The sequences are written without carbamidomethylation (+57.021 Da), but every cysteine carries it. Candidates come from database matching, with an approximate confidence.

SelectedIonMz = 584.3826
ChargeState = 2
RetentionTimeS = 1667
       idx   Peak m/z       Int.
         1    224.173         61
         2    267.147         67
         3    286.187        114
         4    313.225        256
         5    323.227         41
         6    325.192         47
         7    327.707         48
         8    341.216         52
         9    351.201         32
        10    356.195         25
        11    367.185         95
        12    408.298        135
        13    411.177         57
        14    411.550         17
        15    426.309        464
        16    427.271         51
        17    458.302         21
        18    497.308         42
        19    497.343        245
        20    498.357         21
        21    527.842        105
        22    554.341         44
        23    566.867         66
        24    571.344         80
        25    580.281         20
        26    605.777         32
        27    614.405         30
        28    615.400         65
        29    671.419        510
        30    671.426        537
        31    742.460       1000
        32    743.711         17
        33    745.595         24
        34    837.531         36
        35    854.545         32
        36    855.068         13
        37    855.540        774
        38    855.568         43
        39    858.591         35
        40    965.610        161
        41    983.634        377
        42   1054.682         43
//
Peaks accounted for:
- 458.302: y4
- 614.405: y6 +GV
- 671.419: y7 +G
- 742.460: y8 +A
- 855.540: y9 +L
- 983.634: y10 +K
- 1054.682: y11 +A
- 527.842: y11++
- 313.225: b3 +LAK
- 426.309: b4 +L
- 497.343: b5 +A
- 327.707: y7-NH3++
- 408.298: b4-H2O
Match: LAKLAGGVAVIR [0.99]
PTMs: none
Formula: C53H98N16O13
Mass error: +0.6 ppm
Bonds covered: 7 of 11

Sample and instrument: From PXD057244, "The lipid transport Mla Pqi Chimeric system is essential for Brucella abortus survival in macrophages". The sample was taken from Brucella abortus. Experimental condition: material: cell lysate; extract: Strep-tag affinity pull-down of MpcA (MagStrep XT beads). The peptides result from digestion with trypsin. What were the spectra measured on? timsTOF Pro.